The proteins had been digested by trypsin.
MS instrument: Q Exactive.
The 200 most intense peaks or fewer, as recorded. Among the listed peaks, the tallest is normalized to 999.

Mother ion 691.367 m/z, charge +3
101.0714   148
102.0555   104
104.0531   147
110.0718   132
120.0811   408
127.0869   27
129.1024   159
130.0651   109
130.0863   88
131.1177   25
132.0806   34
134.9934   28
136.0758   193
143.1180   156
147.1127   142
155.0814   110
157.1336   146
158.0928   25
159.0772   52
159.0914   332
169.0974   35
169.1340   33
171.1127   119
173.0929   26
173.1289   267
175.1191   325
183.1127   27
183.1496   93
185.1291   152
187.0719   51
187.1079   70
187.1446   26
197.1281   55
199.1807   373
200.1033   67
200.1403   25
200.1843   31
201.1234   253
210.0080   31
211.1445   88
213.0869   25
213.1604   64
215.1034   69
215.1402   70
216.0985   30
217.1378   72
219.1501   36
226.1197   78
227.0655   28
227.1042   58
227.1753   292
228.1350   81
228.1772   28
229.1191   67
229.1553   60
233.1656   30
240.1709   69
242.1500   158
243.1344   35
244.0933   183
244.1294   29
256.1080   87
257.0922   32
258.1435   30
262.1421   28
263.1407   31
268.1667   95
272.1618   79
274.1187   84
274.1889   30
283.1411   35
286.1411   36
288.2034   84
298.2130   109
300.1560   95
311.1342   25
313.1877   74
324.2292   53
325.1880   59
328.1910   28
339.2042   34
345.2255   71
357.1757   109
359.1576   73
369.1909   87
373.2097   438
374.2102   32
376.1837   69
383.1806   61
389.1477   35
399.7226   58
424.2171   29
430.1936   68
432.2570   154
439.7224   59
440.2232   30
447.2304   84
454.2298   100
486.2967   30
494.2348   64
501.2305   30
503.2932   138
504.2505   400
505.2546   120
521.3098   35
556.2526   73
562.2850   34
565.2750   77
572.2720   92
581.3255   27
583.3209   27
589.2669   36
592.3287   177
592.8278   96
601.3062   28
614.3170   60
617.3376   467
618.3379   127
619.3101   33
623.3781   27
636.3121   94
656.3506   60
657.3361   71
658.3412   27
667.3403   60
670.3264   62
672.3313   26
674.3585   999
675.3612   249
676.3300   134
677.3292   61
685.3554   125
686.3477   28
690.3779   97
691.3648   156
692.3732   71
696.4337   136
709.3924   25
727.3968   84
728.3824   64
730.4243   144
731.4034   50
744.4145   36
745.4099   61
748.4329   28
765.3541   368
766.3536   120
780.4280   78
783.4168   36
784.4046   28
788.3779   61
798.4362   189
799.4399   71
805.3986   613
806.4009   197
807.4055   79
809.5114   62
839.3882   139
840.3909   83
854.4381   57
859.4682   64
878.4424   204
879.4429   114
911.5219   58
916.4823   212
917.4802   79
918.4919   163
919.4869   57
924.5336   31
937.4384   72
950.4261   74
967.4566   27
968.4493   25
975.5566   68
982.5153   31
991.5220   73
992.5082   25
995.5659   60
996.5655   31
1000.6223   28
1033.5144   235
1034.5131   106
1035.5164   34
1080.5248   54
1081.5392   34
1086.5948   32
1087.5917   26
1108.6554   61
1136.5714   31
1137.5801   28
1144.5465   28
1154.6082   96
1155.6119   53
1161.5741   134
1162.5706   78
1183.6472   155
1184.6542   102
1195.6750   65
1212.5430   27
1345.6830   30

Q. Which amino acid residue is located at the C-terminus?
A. Arginine (R).

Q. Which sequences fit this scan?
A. ILAATEQALQDLMGNASAVR
Est. probability: 99%
Not ruled out: none

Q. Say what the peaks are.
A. [(175.1191, "y1"), (274.1889, "y2"), (345.2255, "y3"), (432.2570, "y4"), (503.2932, "y5"), (617.3376, "y6"), (674.3585, "y7"), (805.3986, "y8"), (918.4919, "y9"), (1033.5144, "y10"), (1161.5741, "y11"), (1345.6830, "y13"), (227.1753, "b2"), (298.2130, "b3"), (727.3968, "b7"), (798.4362, "b8"), (911.5219, "b9"), (1154.6082, "b11"), (158.0928, "y1-NH3"), (656.3506, "y7-H2O"), (657.3361, "y7-NH3"), (788.3779, "y8-NH3"), (1144.5465, "y11-NH3"), (581.3255, "b6-H2O"), (709.3924, "b7-H2O"), (780.4280, "b8-H2O"), (199.1807, "a2"), (685.3554, "precursor-H2O+++"), (691.3648, "precursor+++"), (226.1197, "internal AAT-H2O"), (244.1294, "internal AAT"), (258.1435, "internal SAV"), (313.1877, "internal QAL"), (357.1757, "internal LQD"), (359.1576, "internal TEQ"), (430.1936, "internal ATEQ"), (101.0714, "Q immonium"), (102.0555, "E immonium"), (104.0531, "M immonium"), (200.1843, "a2 iso1"), (228.1772, "b2 iso1"), (618.3379, "y6 iso1"), (658.3412, "y7-NH3 iso1"), (675.3612, "y7 iso1"), (799.4399, "b8 iso1"), (806.4009, "y8 iso1"), (807.4055, "y8 iso2"), (1034.5131, "y10 iso1"), (1035.5164, "y10 iso2"), (1155.6119, "b11 iso1"), (1162.5706, "y11 iso1")]

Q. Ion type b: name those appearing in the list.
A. b2, b3, b7, b8, b9 and b11.

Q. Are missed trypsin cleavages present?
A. No.

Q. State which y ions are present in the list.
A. y1, y2, y3, y4, y5, y6, y7, y8, y9, y10, y11 and y13.